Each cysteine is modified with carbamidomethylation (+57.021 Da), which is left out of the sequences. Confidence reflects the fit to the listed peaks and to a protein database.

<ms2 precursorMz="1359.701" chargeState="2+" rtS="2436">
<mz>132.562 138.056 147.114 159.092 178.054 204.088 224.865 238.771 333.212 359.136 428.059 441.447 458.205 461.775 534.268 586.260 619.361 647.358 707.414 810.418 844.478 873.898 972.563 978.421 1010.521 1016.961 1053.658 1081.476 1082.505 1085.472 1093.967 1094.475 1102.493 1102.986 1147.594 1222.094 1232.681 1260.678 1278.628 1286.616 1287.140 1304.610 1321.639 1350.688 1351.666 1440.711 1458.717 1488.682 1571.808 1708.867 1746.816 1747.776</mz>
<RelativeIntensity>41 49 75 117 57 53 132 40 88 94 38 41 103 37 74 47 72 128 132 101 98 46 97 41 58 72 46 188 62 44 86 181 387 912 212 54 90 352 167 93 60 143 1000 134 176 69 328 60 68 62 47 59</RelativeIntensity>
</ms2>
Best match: GPLEHLYSLHIPNCDKHGLYNLK 0.90
PTMs: only the fixed ones | Formula: C123H188N34O34S | Monoisotopic mass: 2717.3748 Da | Explained intensity: 31% | Cleavages seen: 10 of 22 | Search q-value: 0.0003 | Protein match: Insulin-like growth factor-binding protein 2 (IGFBP2, P18065) | Protein's organism: Homo sapiens | Measured neutral mass: 2717.387 Da
Peak labels:
b11	1260.68
y12	1458.72
b10	1147.59
precursor-H2O(2+)	1350.69
y6	707.41
b6	647.36
b7	810.42
y7	844.48
y8	972.56
a11	1232.68
y1	147.11
b5	534.27
a6	619.36
y12-H2O	1440.71
y13	1571.81
y14	1708.87
b9	1010.52
b15	1746.82

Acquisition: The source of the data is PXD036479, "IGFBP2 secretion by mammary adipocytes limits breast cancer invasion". The sample material stems from Homo sapiens. The sample: material: conditioned medium; extract: GFP-trap immunoprecipitation after DTBP cross-linking. Proteins were digested with trypsin. Instrument: Q Exactive HF, HCD.